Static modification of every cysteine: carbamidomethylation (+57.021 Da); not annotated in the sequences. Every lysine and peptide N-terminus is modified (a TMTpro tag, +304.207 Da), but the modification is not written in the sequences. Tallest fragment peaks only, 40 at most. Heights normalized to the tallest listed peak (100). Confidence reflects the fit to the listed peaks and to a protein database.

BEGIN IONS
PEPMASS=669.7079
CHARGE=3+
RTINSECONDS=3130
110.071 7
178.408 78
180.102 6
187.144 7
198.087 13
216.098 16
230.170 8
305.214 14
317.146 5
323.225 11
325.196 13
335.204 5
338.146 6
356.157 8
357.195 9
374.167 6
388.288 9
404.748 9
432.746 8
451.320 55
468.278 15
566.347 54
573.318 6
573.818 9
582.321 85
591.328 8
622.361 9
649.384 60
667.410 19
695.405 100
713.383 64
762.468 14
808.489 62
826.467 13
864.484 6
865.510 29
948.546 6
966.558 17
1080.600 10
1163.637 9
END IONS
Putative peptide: YNILGTNTIM[+15.9949]DK (confidence 99%)
Mods: oxidation on M10
Elemental formula: C76[13C]14H149N17[15N]4O27S
Calculated mass: 2006.1004 Da
Mass error: +0.8 ppm
Intensity explained: 77%
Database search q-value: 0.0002
Observed mass: 2006.102 Da
Order not fixed by the main ion series: none
Interpreted peaks: int TN-H2O at 198.087, int TN at 216.098, whole tag at 305.214, int TNT at 317.146, y3-CH4SO++ at 325.196, y3++ at 357.195, int GTNT at 374.167, y1 at 451.320, b1 at 468.278, y2 at 566.347, b2 at 582.321, y3-CH4SO at 649.384, a3 at 667.410, b3 at 695.405, y3 at 713.383, y4-CH4SO at 762.468, b4 at 808.489, y4 at 826.467, b5 at 865.510, b6-H2O at 948.546, b6 at 966.558, b7 at 1080.600, b8-H2O at 1163.637

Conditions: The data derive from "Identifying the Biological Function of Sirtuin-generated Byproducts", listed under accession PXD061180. Sampled organism(s): Homo sapiens. Experimental condition: strain: HCT116; material: cell lysate; extract: soluble fraction after 48-58 °C heat gradient; multiplexed treatments: water control, O-acetyl-ADP-ribose, ADP-ribose, nicotinamide, NAD, AMP (1 mM each). Protease for the digest: trypsin. Fragment spectra were generated by HCD and measured on Orbitrap Fusion Lumos.